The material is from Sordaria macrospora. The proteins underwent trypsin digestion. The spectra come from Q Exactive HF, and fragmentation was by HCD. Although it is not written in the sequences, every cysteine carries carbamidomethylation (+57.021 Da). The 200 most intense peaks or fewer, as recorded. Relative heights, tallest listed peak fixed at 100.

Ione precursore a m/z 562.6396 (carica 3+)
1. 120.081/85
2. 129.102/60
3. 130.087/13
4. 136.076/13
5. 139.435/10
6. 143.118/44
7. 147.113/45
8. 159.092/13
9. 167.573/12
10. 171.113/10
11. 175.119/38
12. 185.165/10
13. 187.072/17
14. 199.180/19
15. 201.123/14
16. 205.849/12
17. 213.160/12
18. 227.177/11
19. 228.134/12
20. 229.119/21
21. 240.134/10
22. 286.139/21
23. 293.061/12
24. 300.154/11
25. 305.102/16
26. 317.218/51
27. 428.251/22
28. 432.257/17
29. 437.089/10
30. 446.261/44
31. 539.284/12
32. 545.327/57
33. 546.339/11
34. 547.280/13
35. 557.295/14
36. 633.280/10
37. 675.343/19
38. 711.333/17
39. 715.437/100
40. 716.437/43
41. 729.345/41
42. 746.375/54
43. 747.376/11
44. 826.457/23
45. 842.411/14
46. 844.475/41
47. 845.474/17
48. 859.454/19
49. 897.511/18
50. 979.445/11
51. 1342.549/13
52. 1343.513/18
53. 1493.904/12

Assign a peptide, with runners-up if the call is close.
EKGELDGLEGLVEGLK
Confidence: 0.99

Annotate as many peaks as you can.
y7: 715.437
y1-H2O: 129.102
y5: 545.327
y3: 317.218
y1: 147.113
int GL-CO: 143.118
y4: 446.261
y7 13C: 716.437
b7: 729.345
y8: 844.475
y8-H2O: 826.457
y4-H2O: 428.251
int LD: 229.119
int LDG: 286.139
int GE: 187.072
b7-H2O: 711.333
y8 13C: 845.474
b8: 842.411
int LD-CO: 201.123
b5: 557.295
y1-NH3: 130.087
b5-H2O: 539.284
int LV: 213.160
int GEL: 300.154
b2-H2O: 240.134
int LV-CO: 185.165
int GL: 171.113